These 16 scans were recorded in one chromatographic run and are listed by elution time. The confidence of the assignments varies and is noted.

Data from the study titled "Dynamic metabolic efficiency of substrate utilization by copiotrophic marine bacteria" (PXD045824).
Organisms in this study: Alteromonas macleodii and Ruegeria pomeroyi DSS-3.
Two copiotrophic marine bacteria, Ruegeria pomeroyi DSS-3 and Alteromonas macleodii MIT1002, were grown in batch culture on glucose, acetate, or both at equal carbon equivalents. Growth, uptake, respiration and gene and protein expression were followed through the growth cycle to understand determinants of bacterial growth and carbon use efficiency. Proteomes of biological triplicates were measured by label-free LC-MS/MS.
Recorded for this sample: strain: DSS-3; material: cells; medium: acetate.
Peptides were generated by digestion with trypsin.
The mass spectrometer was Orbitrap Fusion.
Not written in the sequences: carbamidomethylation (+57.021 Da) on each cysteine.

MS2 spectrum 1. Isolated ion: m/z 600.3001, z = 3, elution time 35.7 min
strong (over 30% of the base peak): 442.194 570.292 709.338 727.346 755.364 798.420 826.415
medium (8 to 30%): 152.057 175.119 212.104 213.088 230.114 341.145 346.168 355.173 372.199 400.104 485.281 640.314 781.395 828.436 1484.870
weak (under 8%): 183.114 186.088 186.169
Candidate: no reliable match

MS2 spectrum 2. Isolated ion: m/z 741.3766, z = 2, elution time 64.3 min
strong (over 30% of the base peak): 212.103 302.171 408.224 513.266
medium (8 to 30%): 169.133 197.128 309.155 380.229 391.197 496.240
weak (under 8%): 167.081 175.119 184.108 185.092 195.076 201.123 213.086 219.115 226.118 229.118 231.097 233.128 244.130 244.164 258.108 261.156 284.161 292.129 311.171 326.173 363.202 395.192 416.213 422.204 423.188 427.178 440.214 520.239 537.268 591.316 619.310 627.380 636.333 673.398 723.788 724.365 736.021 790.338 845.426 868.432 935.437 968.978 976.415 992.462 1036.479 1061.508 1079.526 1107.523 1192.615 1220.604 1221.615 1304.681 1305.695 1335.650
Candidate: unidentified

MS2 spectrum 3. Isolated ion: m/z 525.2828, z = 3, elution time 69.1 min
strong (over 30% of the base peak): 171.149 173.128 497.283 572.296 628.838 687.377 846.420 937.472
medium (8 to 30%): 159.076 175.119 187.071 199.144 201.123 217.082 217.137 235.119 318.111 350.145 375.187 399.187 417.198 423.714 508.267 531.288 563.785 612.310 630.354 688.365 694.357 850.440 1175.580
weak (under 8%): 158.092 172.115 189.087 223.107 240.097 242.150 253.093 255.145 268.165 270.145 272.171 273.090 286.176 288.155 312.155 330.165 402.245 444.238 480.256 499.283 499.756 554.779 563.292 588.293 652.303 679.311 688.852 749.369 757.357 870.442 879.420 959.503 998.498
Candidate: VVSISELPHDPQPR (high)
Error: +0.4 ppm | Share of listed intensity explained: 44% | Bonds covered: 10 of 13
Marked peaks:
y1-NH3 158.09
a2 171.15
y1 175.12
b2 199.14
y2-NH3 255.15
b3-H2O 268.17
int. SIS-H2O 270.15
y2 272.17
b3 286.18
int. SIS 288.16
int. ISE-H2O 312.16
int. ISE 330.17
int. PHD 350.15
y6^2 375.19
int. SISE 417.20
y7^2 423.71
y8^2 480.26
y4 497.28
y10^2 588.29
y5 612.31
y6 749.37
y7 846.42
y8 959.50
y10 1175.58

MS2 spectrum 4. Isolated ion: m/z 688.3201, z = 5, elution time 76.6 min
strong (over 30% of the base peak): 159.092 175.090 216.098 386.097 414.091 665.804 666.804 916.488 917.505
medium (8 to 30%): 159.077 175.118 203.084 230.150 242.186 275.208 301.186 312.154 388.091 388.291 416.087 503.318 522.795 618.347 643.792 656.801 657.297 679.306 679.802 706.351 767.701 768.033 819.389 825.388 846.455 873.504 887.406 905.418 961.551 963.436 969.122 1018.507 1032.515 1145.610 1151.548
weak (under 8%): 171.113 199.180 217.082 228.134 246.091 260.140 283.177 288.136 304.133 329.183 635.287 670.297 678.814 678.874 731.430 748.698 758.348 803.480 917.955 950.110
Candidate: no peptide assigned

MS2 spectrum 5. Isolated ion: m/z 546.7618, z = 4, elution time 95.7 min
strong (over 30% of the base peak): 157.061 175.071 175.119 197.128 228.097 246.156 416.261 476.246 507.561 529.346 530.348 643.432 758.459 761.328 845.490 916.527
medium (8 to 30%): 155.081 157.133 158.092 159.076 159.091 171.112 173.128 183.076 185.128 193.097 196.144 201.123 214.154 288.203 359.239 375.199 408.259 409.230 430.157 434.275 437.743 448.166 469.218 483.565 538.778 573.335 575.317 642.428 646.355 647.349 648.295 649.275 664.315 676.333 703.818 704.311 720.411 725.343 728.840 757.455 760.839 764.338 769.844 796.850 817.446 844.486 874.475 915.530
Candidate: not identified
Seems to contain ions of: SSASDILGALR (2+, m/z 545.30): b2 175.07, y1 175.12, y2 288.20, y3 359.24, y4 416.26, b5 448.17, y5 529.35, y6 642.43, y7 757.46, y8 844.49, y9 915.53

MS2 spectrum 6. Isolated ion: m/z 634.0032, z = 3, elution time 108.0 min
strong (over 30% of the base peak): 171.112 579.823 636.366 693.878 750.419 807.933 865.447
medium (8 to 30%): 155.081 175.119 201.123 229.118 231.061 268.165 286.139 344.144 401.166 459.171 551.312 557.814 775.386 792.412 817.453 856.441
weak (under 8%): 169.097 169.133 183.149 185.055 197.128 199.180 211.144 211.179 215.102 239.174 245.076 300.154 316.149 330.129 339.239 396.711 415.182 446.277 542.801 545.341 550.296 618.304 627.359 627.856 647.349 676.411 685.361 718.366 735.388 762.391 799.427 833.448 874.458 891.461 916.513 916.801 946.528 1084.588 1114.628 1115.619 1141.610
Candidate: not identified

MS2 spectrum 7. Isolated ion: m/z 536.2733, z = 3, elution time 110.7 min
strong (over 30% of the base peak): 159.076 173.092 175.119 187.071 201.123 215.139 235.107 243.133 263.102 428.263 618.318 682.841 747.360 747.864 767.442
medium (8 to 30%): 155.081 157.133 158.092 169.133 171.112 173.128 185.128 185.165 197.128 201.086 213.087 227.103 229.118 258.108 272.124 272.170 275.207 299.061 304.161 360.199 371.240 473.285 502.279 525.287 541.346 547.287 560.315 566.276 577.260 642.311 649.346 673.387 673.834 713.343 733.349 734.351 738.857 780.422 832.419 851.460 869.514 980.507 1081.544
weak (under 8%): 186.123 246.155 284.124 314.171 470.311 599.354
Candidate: no confident match

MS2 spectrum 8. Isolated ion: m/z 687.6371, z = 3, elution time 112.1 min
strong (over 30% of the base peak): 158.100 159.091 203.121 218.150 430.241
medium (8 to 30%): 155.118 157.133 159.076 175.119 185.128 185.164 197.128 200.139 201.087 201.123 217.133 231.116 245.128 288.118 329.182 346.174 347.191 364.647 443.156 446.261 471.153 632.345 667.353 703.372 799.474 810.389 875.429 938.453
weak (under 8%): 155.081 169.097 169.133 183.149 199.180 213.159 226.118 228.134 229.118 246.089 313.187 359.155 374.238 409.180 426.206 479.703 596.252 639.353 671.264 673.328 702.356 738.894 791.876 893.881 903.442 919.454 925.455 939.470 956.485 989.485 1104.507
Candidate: unassigned

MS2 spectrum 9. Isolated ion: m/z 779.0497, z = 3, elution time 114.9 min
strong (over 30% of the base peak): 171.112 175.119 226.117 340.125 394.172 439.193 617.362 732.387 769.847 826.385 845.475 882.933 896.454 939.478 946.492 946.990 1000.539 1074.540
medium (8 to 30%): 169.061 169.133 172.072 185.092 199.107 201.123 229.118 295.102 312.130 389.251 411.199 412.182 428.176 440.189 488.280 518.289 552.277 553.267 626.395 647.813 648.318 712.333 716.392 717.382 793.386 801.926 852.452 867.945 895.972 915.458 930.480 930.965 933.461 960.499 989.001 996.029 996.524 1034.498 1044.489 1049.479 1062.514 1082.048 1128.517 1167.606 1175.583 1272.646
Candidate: unknown

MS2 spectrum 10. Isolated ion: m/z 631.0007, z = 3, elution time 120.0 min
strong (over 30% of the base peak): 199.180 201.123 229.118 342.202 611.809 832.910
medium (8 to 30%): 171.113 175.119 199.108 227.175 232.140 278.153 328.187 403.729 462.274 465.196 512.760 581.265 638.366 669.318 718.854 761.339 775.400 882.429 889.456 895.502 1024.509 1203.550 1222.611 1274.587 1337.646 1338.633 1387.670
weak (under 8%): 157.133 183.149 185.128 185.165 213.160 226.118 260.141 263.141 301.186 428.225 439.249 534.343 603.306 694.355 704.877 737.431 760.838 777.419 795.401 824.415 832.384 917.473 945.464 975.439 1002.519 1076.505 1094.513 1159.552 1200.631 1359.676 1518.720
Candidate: unidentified

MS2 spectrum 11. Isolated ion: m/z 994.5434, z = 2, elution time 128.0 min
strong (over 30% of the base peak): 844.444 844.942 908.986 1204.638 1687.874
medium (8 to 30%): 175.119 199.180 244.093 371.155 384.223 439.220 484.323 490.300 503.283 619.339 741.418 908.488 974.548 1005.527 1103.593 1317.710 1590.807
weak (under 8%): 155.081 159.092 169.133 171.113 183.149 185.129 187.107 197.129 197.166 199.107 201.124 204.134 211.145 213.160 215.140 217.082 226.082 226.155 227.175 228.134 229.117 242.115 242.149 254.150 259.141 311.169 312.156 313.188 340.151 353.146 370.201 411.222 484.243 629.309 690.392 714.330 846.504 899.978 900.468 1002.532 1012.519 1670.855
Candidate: no peptide assigned
Seems to contain ions of: GIKPGSEITEELLETLTR (2+, m/z 993.54): b2 171.11, y1 175.12, y4 490.30, y5 619.34, y8 974.55, y9 1103.59, y10 1204.64, y15 1687.87

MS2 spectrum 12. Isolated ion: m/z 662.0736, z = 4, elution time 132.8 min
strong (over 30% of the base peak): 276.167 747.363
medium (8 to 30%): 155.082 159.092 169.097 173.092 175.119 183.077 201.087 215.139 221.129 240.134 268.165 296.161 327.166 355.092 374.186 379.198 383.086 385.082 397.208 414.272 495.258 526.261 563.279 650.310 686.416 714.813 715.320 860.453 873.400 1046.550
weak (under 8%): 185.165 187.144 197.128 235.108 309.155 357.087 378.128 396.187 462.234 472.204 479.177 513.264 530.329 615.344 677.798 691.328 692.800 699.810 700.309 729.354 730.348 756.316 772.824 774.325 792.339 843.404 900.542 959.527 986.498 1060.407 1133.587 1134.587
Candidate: no peptide assigned

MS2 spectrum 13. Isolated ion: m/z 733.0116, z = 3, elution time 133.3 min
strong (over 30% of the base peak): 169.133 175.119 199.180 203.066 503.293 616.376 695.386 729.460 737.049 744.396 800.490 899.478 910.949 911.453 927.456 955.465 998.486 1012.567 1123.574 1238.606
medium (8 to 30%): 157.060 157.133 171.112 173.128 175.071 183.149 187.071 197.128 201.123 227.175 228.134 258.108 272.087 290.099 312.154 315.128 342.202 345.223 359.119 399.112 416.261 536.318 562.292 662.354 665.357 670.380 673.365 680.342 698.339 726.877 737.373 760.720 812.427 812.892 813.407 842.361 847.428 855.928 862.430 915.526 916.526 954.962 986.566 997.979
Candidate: unknown

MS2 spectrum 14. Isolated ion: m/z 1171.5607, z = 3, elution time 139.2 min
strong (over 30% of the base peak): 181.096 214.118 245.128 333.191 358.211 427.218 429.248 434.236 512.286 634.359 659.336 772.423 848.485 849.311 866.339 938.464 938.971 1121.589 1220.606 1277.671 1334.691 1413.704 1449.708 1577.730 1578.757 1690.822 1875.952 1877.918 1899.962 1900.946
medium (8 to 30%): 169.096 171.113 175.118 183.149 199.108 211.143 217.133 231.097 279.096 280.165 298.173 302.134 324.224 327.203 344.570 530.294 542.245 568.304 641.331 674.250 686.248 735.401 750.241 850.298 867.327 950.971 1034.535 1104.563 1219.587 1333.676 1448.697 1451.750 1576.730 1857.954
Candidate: no peptide assigned
Seems to contain ions of: YDENGGMVPFLATEIPTVENGGVSADLTSITWK (3+, m/z 1171.23): b2 279.10, y2 333.19, y5 634.36, y6 735.40, y7 848.49, b8 866.34, y10 1121.59, y12 1277.67, y13 1334.69

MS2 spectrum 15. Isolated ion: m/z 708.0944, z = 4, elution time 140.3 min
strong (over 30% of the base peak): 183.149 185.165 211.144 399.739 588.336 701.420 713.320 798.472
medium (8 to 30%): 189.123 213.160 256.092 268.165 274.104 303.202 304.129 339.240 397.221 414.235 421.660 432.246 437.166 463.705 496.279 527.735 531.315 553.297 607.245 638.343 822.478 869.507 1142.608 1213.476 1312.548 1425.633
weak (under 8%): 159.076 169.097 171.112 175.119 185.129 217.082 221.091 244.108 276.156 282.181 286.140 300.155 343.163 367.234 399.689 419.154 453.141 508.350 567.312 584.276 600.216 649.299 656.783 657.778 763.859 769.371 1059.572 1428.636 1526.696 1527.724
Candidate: none found

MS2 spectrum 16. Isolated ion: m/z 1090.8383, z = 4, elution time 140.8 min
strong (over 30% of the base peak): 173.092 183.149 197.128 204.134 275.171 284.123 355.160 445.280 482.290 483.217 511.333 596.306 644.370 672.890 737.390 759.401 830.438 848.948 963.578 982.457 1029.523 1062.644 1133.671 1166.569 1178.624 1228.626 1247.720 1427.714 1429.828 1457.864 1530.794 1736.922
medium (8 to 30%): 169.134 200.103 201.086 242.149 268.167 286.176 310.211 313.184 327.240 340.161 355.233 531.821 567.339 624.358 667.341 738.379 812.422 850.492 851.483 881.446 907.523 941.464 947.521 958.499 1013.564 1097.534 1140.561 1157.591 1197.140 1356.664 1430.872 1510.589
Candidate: no peptide assigned